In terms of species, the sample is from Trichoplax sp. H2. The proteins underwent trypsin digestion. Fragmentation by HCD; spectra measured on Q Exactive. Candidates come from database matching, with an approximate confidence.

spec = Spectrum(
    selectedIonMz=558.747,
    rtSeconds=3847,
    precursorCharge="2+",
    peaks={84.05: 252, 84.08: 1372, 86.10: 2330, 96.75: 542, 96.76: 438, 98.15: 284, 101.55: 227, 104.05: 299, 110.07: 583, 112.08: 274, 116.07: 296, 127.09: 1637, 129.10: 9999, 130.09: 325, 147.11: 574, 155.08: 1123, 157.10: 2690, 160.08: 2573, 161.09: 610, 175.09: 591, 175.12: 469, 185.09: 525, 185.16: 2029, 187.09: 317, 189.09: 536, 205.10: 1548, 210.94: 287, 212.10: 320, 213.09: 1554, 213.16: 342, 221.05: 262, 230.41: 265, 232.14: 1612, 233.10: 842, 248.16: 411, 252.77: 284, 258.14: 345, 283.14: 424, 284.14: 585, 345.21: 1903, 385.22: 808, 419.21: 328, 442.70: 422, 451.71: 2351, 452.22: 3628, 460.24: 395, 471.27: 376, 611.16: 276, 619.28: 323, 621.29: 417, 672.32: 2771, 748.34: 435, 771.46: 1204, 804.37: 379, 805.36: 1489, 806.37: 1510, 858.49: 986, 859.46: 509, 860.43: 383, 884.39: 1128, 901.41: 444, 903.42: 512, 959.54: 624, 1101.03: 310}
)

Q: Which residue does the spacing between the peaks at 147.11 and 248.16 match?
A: Spacing 101.05 -> threonine (T), residue mass 101.05.

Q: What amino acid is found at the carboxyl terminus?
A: K, that is, lysine.

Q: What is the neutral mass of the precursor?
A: Subtract 1.00728 from the m/z and multiply the result by 2: 1115.479 Da.

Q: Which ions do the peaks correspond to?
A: 84.08 = immonium K-NH3; 104.05 = immonium M; 129.10 = y1-H2O; 130.09 = y1-NH3; 147.11 = y1; 205.10 = a2; 233.10 = b2; 248.16 = y2; 345.21 = y3; 442.70 = y8^2; 460.24 = y4; 672.32 = y6; 884.39 = y8

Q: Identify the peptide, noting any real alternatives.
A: MTPDPDDPTK
ID confidence: very strong

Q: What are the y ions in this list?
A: y1, y2, y3, y4, y6 and y8.

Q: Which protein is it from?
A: glutamate carboxypeptidase II (TRIADDRAFT_64334, B3SAI0, Trichoplax adhaerens), residues 410 to 419.